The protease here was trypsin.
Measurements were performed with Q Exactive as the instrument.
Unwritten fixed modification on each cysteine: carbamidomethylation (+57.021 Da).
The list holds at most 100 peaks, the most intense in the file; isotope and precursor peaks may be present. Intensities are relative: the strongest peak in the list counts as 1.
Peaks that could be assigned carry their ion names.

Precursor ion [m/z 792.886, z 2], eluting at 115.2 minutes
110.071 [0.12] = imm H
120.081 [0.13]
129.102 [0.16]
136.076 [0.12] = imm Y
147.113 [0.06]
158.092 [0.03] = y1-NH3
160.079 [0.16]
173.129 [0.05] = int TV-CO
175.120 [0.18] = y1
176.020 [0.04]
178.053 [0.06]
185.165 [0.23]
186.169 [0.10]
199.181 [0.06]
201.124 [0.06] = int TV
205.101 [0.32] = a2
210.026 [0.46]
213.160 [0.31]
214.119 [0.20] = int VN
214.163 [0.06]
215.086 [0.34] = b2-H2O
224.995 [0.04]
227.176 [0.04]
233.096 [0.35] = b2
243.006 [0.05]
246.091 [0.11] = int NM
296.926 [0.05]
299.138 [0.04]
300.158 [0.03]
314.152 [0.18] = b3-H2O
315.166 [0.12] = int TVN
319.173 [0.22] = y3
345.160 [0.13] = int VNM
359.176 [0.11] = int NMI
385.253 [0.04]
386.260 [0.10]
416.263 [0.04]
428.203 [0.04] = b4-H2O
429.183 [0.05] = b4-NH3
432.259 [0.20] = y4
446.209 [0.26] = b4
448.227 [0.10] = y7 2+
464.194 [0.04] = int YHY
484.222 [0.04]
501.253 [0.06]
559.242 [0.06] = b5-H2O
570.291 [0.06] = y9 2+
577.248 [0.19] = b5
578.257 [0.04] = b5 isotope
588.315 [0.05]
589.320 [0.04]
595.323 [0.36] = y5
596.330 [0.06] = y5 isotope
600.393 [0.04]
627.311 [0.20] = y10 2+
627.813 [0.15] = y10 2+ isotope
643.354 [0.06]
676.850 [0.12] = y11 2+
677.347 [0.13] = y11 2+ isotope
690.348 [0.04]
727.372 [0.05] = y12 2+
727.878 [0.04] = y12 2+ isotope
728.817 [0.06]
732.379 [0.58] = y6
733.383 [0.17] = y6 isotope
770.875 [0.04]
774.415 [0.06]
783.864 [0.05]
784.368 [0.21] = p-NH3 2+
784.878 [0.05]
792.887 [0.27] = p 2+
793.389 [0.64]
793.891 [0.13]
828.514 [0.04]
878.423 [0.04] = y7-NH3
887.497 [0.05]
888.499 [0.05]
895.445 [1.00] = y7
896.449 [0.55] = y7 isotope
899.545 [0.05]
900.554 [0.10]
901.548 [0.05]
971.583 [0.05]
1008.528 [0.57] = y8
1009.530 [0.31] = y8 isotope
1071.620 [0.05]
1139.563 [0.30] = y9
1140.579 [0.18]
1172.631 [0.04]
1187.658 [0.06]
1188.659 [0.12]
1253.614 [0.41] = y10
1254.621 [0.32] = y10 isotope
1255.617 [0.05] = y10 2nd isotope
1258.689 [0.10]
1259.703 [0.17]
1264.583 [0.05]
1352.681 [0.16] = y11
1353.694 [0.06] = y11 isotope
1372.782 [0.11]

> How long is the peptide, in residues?
It contains 13 residues.

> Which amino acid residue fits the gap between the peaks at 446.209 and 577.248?
A difference of 131.039 is observed; it matches methionine (M), residue mass 131.040.

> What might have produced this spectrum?
MTVNMIYHYLGSR
Estimated probability: 99%
Runners-up: n/a

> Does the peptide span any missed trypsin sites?
No site was missed.

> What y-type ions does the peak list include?
y1, y3, y4, y5, y6, y7, y8, y9, y10, y11 and y12.

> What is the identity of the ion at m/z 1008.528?
It is y8 at m/z 1008.528: the last 8 residues (IYHYLGSR), charge 1+.